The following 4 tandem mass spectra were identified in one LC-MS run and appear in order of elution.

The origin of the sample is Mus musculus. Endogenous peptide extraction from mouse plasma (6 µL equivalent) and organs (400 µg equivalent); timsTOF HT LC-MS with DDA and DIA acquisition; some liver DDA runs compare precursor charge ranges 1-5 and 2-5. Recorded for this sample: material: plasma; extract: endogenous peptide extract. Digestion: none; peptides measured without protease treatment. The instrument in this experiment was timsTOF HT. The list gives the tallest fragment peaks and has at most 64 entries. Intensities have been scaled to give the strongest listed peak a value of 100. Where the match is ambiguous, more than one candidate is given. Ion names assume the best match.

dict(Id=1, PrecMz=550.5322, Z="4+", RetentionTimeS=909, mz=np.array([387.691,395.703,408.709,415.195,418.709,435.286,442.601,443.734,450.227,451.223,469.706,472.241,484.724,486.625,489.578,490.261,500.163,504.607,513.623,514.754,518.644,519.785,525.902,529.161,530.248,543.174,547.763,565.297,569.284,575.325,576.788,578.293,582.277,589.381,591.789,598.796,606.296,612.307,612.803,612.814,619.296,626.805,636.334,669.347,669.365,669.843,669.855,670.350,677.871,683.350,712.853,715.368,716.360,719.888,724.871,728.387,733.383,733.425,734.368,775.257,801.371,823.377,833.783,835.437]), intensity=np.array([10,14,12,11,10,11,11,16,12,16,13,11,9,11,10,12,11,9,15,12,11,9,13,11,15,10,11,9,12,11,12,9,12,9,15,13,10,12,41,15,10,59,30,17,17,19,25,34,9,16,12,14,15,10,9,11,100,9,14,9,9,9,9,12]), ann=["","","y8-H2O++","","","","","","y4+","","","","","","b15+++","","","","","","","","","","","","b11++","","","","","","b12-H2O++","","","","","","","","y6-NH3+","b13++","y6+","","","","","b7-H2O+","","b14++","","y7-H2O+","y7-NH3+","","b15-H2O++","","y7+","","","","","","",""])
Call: RSGGSRSFSTASAITPSVSRTS
Confidence: 90%
Not ruled out: none found
PTMs: none
Bonds covered: 6 of 21
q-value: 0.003

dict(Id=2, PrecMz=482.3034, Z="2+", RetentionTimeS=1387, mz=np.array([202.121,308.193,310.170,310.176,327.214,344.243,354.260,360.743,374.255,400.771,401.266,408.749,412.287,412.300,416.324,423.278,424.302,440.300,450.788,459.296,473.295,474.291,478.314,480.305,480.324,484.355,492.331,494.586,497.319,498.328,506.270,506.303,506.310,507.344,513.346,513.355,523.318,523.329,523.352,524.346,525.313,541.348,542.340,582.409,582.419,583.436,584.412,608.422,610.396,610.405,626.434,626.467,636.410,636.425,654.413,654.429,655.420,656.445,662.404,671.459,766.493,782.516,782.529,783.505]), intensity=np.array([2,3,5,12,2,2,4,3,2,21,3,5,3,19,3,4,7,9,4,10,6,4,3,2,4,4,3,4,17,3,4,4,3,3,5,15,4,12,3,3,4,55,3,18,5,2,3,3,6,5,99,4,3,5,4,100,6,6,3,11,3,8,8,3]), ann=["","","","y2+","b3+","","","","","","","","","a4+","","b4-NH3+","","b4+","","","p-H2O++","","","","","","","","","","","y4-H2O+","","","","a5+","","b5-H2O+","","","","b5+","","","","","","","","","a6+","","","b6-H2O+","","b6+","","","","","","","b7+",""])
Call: RGILTLKY
Confidence: 85%
Not ruled out: something unlisted (confidence 15%)
PTMs: none
Bonds covered: 5 of 7
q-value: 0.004

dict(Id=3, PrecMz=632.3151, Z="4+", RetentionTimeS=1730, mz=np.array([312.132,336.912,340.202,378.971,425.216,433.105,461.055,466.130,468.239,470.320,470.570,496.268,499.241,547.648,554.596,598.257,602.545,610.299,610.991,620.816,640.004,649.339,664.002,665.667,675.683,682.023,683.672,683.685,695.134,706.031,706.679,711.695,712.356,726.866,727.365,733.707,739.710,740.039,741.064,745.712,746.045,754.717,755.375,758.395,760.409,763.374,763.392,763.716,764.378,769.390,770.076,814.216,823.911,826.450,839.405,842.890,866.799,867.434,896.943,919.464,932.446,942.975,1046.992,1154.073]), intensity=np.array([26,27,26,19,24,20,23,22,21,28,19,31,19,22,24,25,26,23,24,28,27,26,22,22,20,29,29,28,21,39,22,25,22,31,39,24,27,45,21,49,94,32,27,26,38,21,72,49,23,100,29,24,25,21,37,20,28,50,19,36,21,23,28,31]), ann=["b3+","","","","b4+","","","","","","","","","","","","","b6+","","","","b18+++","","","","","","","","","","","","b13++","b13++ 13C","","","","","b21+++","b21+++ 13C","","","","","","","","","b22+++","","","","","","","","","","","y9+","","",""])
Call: SSHIANVERVPFDAATLHTSTAMA
Confidence: 85%
Not ruled out: something unlisted (confidence 15%)
PTMs: none
Bonds covered: 8 of 23
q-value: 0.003

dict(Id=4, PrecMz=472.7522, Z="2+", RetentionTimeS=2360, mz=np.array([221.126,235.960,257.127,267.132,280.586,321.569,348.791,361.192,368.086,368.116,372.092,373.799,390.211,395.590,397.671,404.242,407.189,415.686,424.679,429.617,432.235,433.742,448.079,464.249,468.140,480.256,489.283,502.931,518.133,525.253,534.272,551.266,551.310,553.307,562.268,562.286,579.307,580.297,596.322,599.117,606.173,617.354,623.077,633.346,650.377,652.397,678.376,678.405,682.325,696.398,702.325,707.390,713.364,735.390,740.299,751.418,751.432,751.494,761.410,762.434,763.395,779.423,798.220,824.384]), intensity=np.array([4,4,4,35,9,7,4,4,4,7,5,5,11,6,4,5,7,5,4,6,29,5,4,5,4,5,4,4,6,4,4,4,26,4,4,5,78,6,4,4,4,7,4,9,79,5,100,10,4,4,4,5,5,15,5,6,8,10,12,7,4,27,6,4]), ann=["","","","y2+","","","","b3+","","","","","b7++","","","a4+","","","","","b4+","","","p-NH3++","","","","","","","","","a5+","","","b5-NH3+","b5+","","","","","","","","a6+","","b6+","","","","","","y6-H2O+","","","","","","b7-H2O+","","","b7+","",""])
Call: RGFAFVTF
Confidence: 90%
Not ruled out: none found
PTMs: none
Bonds covered: 5 of 7
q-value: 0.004